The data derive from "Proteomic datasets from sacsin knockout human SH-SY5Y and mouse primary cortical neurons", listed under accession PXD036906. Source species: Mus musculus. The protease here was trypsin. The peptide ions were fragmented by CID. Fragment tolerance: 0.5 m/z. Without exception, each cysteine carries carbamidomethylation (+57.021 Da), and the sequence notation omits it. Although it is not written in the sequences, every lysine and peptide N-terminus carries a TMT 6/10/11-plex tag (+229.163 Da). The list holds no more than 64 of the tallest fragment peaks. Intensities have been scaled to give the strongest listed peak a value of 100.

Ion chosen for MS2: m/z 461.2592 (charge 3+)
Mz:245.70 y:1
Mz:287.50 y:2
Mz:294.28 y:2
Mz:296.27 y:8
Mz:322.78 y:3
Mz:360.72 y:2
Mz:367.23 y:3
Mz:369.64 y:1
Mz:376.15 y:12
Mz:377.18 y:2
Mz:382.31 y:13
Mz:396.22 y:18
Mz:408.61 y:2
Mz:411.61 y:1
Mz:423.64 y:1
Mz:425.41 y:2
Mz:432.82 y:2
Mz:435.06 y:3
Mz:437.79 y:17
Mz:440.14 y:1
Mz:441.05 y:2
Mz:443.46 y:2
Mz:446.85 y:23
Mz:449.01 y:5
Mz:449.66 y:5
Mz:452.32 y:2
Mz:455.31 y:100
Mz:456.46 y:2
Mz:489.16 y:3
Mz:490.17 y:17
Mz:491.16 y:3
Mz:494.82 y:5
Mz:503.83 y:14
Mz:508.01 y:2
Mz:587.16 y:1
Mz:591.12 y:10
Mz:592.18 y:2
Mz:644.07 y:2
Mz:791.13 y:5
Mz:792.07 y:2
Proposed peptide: HYGGFTNK, probability 99%
Theoretical neutral mass: 1380.7556 Da; Precursor error: +0.1 ppm; Bonds covered: 5 of 7; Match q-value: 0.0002; Neutral mass: 1380.756 Da; Residues the ladder does not order: Y2-G4
Peak labels: 376.15 -> y1 | 490.17 -> y2 | 591.12 -> y3 | 296.27 -> y3 2+ | 367.23 -> b1 | 644.07 -> b4 | 322.78 -> b4 2+ | 791.13 -> b5 | 396.22 -> b5 2+ | 446.85 -> b6 2+ | 503.83 -> b7 2+ | 437.79 -> b6-H2O 2+ | 494.82 -> b7-H2O 2+ | 455.31 -> precursor-H2O 3+ | 377.18 -> y1 13C | 491.16 -> y2 13C | 592.18 -> y3 13C | 792.07 -> b5 13C